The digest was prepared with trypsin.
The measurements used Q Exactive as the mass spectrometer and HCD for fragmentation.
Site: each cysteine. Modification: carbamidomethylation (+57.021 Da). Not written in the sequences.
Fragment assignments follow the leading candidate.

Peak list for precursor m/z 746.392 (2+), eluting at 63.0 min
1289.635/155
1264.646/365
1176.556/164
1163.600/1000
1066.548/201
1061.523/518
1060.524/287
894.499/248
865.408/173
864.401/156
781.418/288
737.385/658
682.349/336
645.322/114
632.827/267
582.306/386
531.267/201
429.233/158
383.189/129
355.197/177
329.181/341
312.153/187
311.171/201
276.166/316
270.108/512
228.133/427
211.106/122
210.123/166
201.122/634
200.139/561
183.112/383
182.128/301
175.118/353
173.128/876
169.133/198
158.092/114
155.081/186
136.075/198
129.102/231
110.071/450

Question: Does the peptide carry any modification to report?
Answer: No.

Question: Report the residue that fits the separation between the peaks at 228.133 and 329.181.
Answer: gap=101.048; residue=threonine (T); residue mass=101.048

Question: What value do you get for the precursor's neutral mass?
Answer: 1490.769 Da [(m/z − 1.00728) × 2].

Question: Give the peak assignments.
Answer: immonium Y = 136.075, internal PG = 155.081, y1-NH3 = 158.092, internal VT-CO = 173.128, y1 = 175.118, internal VT-H2O = 183.112, a2 = 200.139, internal VT = 201.122, b2-H2O = 210.123, b2-NH3 = 211.106, b2 = 228.133, internal PGD = 270.108, b3-H2O = 311.171, b3-NH3 = 312.153, b3 = 329.181, internal VTPG = 355.197, internal PGDI = 383.189, y11++ = 582.306, y12++ = 632.827, y6 = 682.349, parent-H2O++ = 737.385, y7 = 781.418, y8 = 894.499, y10 = 1066.548, y11 = 1163.600, y12 = 1264.646

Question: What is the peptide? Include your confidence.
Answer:
1. QVTPGDIVSTYGVR: 0.99

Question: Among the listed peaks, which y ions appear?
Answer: y1, y6, y7, y8, y10, y11 and y12.